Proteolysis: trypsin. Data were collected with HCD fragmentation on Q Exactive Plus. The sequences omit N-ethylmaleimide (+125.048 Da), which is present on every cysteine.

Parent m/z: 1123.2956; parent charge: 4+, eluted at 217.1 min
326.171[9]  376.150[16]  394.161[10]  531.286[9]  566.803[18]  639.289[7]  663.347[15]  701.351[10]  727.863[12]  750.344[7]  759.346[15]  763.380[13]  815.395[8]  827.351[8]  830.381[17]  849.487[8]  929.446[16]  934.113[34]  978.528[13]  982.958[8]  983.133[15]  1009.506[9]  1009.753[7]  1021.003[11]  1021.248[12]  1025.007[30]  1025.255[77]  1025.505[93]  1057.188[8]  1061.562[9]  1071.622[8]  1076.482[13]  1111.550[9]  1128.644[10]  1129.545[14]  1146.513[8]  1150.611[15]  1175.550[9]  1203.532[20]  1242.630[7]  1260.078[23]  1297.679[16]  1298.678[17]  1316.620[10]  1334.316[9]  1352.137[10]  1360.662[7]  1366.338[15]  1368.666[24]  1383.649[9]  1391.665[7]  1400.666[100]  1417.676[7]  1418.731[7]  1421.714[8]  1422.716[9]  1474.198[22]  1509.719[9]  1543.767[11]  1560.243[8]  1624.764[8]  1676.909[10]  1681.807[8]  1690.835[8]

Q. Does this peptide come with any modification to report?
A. Yes. On the peptide: oxidation on M31.

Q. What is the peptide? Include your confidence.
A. {"YTEPPLNNSLLETAFPAIINCVLHTDDHAVM(ox)VAGGECLR": "firm"}

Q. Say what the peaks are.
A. 376.15 (b3-H2O) | 394.16 (b3) | 701.35 (b6) | 759.35 (y6) | 815.40 (b7) | 830.38 (y7) | 934.11 (y24+++) | 982.96 (y17++) | 983.13 (y25+++) | 1025.01 (y36++++) | 1025.26 (y36++++ M+1) | 1025.51 (y36++++ M+2) | 1076.48 (y9) | 1111.55 (b10-H2O) | 1129.55 (b10) | 1146.51 (y19++) | 1175.55 (y10) | 1203.53 (y20++) | 1242.63 (b11) | 1260.08 (y21++) | 1316.62 (y22++) | 1352.14 (y23++) | 1366.34 (y36+++) | 1368.67 (y24-CH4SO++) | 1383.65 (y12) | 1391.67 (y24-H2O++) | 1400.67 (y24++) | 1474.20 (y25++) | 1509.72 (y26++) | 1543.77 (b14) | 1560.24 (y27++) | 1624.76 (y28++) | 1690.84 (b15)